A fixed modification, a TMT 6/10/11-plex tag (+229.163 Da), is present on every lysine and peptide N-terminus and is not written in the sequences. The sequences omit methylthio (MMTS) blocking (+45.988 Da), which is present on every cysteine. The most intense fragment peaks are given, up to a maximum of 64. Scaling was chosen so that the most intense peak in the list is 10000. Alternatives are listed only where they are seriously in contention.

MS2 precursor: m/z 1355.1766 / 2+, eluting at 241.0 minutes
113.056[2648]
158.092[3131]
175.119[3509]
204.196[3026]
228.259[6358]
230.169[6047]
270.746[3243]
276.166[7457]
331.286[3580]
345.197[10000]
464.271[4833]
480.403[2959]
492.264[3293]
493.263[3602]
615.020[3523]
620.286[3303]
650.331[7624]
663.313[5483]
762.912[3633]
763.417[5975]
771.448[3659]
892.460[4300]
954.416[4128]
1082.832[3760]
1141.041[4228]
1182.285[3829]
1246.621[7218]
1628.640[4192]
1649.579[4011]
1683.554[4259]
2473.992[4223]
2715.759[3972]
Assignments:
- 345.197: b1
- 650.331: b4
- 276.166: y2
- 1246.621: y10
- 230.169: tag ion
- 763.417: b5
- 464.271: a2
- 892.460: b6
- 175.119: y1
- 492.264: b2
- 158.092: y1-NH3
Leading candidate: DFSALESQLQDTQELLQEETR (prob. 90%)
Mods: only the fixed ones; Molecular formula: C112[13C]4H186N29[15N]O44; Precursor mass error: +1.6 ppm; Matched intensity: 44%; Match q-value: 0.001; Source protein: Myosin-9 (MYH9, G1SL68)

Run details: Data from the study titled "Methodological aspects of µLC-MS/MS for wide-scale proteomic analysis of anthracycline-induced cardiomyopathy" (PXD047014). Species: Oryctolagus cuniculus. Conditions of this sample: strain: New Zealand White; material: left ventricular myocardium; tmt channels: daunorubicin-treated and saline control, 3 animals each. The sample was digested using trypsin. Acquisition details: instrument Q Exactive, fragmentation HCD.